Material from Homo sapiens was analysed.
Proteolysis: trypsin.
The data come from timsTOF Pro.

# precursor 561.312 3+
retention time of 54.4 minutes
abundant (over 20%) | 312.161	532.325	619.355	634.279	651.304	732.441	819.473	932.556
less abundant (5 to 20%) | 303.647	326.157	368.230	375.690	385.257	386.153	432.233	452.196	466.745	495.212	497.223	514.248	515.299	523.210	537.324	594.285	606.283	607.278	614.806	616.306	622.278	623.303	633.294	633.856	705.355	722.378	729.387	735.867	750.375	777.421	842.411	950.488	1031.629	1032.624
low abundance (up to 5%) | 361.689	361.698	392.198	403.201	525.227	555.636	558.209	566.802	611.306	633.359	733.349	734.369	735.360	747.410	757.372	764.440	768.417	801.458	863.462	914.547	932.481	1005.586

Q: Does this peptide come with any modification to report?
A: Yes, specifically propionamide on C3.

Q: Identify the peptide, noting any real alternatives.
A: KPC[Propionamide]NHVLSLSFPIR
Certainty: secure
Lower-ranked matches: none found

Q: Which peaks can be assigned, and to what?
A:
326.157	b5++
368.230	y3-NH3
375.690	b6++
385.257	y3
386.153	internal PC[Propionamide]N
432.233	b7++
466.745	b8-H2O++
497.223	b4-NH3
514.248	b4
515.299	y4-NH3
523.210	internal PC[Propionamide]NH
525.227	internal C[Propionamide]NHV
532.325	y4
555.636	prec-NH3+++
566.802	b10-H2O++
619.355	y5
622.278	internal PC[Propionamide]NHV
633.294	b5-H2O
633.359	y11-NH3++
634.279	b5-NH3
651.304	b5
722.378	a6
732.441	y6
733.349	b6-NH3
735.360	internal PC[Propionamide]NHVL
750.375	b6
768.417	y13-H2O++
777.421	y13++
801.458	y7-H2O
819.473	y7
863.462	b7
914.547	y8-H2O
932.481	b8-H2O
932.556	y8
950.488	b8
1031.629	y9